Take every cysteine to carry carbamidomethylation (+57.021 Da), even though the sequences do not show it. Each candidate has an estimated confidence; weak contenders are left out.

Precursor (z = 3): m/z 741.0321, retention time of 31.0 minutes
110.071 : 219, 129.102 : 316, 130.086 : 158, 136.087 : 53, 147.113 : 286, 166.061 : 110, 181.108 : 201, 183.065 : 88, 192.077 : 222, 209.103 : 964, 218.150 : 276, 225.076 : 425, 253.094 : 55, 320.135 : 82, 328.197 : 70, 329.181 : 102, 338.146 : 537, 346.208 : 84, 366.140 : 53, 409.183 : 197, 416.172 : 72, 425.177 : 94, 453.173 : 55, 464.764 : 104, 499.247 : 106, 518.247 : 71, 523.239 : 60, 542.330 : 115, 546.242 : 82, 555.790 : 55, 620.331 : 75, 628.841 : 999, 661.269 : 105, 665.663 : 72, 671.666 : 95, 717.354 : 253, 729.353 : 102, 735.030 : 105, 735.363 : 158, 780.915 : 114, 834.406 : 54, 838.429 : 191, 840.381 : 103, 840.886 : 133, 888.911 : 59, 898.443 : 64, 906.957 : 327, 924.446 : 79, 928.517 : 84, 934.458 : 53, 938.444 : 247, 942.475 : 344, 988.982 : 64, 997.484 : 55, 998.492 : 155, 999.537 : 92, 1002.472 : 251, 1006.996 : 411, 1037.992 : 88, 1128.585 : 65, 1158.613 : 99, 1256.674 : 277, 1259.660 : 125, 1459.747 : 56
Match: AHEAHDTSLTTETREPVQAK
Chance of being right: 99%
Monoisotopic mass: 2220.0771 Da; Precursor mass error: -1.2 ppm; Share of listed intensity explained: 71%; Backbone bonds with an ion: 15 of 19; Measured neutral mass: 2220.074 Da
Fragment assignments: [(110.071, "imm H"), (129.102, "y1-H2O"), (130.086, "y1-NH3"), (147.113, "y1"), (181.108, "a2"), (209.103, "b2"), (218.150, "y2"), (253.094, "int(HD)"), (320.135, "b3-H2O"), (328.197, "y3-H2O"), (329.181, "y3-NH3"), (338.146, "b3"), (346.208, "y3"), (409.183, "b4"), (416.172, "b8-H2O++"), (425.177, "b8++"), (453.173, "int(EAHD)"), (464.764, "y8++"), (518.247, "a5"), (523.239, "b10-H2O++"), (542.330, "y5"), (546.242, "b5"), (661.269, "b6"), (671.666, "y18+++"), (717.354, "y19+++"), (735.030, "parent-H2O+++"), (735.363, "parent-NH3+++"), (780.915, "y14++"), (838.429, "y15++"), (840.381, "b15++"), (840.886, "b15++ isotope"), (888.911, "b16++"), (898.443, "y16-NH3++"), (906.957, "y16++"), (928.517, "y8"), (938.444, "b17++"), (942.475, "y17++"), (998.492, "y18-NH3++"), (1002.472, "b18++"), (1006.996, "y18++"), (1037.992, "b19++"), (1158.613, "y10"), (1259.660, "y11")]

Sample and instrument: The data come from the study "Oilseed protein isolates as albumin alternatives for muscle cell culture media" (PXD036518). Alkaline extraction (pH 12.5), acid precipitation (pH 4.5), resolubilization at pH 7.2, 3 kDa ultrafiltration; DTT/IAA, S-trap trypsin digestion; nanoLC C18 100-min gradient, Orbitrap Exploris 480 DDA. Sample conditions: organism: Brassica napus; material: rapeseed protein isolate; extract: alkaline extraction, acid precipitation, soluble at pH 7.2, ultrafiltration 3 kDa. The protein sample was treated with trypsin for digestion. Instrument: Orbitrap Exploris 480; fragmentation: HCD.